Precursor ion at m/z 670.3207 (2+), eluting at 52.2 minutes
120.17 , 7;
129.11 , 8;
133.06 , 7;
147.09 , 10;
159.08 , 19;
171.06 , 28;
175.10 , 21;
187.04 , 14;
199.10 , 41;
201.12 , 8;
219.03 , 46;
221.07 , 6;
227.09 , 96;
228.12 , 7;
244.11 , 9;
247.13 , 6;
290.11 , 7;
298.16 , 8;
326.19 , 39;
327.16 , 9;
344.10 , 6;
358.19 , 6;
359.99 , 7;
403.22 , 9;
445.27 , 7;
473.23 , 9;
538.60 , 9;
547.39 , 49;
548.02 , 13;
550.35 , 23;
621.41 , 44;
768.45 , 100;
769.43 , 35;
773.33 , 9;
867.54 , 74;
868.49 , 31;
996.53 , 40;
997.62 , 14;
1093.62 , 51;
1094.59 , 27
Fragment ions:
- y1 +R, 175.10
- y2 +D, 290.11
- y3 +L, 403.22
- y4 +F, 550.35
- y5 +A, 621.41
- y6 +F, 768.45
- y7 +V, 867.54
- y8 +E, 996.53
- y9 +P, 1093.62
- y9 2+, 547.39
- b2 +DM, 247.13
- b3 +P, 344.10
- b4 +E, 473.23
- y9-H2O 2+, 538.60
- b3-H2O, 326.19
- b7-NH3, 773.33
- a2, 219.03
- a4, 445.27
- imm. F, 120.17
- y6 isotope, 769.43
- y7 isotope, 868.49
- y8 isotope, 997.62
- y9 isotope, 1094.59
Best hit: DMPEVFAFLDR (0.99)
Modifications: none
Molecular formula: C61H90N14O18S
Calculated mass: 1338.6278 Da
Error: -0.7 ppm
Share of listed intensity explained: 69%
Bond coverage: 9 of 10
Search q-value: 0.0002
Species: Nitratidesulfovibrio vulgaris
Measured neutral mass: 1338.627 Da
Order taken from the database: D1-M2

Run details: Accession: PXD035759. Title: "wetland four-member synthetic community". Experimental condition: organism: Ruminiclostridium cellulolyticum + Desulfovibrio vulgaris + Methanospirillum hungatei + Methanosaeta concilii; strain: H10 + Hildenborough + JF-1 + GP6; material: cells (quad-culture cell pellet); medium: modified VM medium with 10 g/L cellulose. Proteolysis was carried out with trypsin. Fragmentation was carried out by HCD, with LTQ Orbitrap Elite as the instrument. Fragments were measured at unit resolution, so match them within 0.5 m/z.